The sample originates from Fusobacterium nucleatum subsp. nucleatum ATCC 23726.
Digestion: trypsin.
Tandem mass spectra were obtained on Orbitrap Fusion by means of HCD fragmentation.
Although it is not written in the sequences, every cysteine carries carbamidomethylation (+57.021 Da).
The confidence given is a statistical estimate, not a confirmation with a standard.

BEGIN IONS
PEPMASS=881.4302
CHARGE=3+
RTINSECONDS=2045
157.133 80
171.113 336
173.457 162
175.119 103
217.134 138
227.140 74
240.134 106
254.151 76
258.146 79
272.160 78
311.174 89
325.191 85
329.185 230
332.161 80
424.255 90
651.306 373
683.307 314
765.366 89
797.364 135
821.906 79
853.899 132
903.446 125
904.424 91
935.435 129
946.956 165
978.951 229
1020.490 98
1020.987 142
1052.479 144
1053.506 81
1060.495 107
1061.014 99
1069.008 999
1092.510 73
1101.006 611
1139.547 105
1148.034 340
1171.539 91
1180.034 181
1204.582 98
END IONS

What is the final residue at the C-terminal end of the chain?
It is arginine (R).

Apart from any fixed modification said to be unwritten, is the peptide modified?
Yes. On the peptide: oxidation on M21.

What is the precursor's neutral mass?
M = (m/z − 1.00728) × 3 = 2641.269 Da.

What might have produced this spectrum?
VAIGTPFSYILDNCGINREEM[Oxidation]AR
Conf.: 0.99

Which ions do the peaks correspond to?
b2 (171.113) | y1 (175.119) | int IGT-H2O (254.151) | int IGT (272.160) | int PFS (332.161) | b5-H2O (424.255) | y11-CH4SO^2 (651.306) | y11^2 (683.307) | y13^2 (797.364) | y14-CH4SO^2 (821.906) | y14^2 (853.899) | y15^2 (935.435) | y16^2 (978.951) | y17^2 (1052.479) | b19^2 (1061.014) | y18-CH4SO^2 (1069.008) | y18-NH3^2 (1092.510) | y18^2 (1101.006) | y20-NH3^2 (1171.539) | y20^2 (1180.034)